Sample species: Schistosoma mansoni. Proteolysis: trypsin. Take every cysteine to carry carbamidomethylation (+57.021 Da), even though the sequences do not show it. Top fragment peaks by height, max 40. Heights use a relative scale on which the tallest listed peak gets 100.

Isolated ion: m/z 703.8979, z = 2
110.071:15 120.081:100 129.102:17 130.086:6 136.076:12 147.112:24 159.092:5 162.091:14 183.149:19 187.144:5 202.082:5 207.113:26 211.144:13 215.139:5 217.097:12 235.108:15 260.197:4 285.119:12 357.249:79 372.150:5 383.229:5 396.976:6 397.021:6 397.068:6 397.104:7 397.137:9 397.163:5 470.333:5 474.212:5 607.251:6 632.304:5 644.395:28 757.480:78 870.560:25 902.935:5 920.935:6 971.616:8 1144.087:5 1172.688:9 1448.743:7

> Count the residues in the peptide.
Residue count: 13.

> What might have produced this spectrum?
FSSNTILSSLPIK - 99%

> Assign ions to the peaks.
imm. F (120.081), y1-H2O+ (129.102), y1-NH3+ (130.086), y1+ (147.112), internal LP-CO (183.149), internal TI-CO (187.144), internal SN (202.082), a2+ (207.113), internal LP (211.144), internal TI (215.139), b2-H2O+ (217.097), b2+ (235.108), y2+ (260.197), y3+ (357.249), y4+ (470.333), b6-H2O+ (632.304), y6+ (644.395), y7+ (757.480), y8+ (870.560), y9+ (971.616), y11+ (1172.688)

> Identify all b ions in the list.
b2.

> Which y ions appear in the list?
y1, y2, y3, y4, y6, y7, y8, y9 and y11.

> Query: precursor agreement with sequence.
By calculation the m/z is 703.8981, which means an error of -0.3 ppm.